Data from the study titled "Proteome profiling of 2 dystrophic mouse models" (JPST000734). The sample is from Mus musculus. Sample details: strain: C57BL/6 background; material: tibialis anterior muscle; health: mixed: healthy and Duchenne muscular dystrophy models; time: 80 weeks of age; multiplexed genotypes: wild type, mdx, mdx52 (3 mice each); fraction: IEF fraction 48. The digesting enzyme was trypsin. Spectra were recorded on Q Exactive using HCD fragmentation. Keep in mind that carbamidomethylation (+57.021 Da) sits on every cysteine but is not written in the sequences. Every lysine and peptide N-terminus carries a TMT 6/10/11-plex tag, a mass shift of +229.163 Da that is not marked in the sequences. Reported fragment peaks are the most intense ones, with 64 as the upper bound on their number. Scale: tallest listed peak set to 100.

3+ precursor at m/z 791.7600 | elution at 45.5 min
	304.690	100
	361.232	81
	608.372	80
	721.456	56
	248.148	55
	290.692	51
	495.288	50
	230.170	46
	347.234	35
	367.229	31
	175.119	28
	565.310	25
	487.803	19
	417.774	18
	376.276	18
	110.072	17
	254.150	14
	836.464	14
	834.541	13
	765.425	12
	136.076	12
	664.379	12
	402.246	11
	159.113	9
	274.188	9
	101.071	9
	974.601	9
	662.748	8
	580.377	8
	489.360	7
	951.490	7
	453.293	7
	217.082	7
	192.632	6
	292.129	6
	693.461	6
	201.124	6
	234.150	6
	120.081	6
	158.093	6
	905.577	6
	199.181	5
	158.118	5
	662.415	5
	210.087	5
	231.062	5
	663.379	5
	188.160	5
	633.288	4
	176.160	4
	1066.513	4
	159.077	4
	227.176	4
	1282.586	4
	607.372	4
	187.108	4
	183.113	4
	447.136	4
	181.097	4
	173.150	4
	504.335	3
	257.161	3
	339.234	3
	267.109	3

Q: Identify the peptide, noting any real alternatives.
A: HQLIIASVTDDDATVYQVR - 0.99

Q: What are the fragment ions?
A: 304.690: b3^2+, 361.232: b4^2+, 608.372: b3, 721.456: b4, 248.148: b2^2+, 495.288: b2, 230.170: whole tag, 367.229: b1, 175.119: y1, 565.310: y4, 487.803: b7-H2O^2+, 417.774: b5^2+, 110.072: H immonium, 836.464: y7, 834.541: b5, 765.425: y6, 136.076: Y immonium, 664.379: y5, 402.246: y3, 159.113: int SV-CO, 274.188: y2, 101.071: Q immonium, 974.601: b7-H2O, 580.377: a3, 951.490: y8, 453.293: b6^2+, 217.082: int TD, 292.129: int YQ, 693.461: a4, 201.124: int VT, 158.093: y1-NH3, 905.577: b6, 199.181: int LI-CO, 231.062: int DD, 633.288: y11-NH3^2+, 1066.513: y9, 159.077: int AS, 227.176: int LI, 1282.586: y11, 187.108: int SV, 183.113: int VT-H2O, 447.136: int TDDD, 257.161: y2-NH3, 339.234: a1

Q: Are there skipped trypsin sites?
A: None present.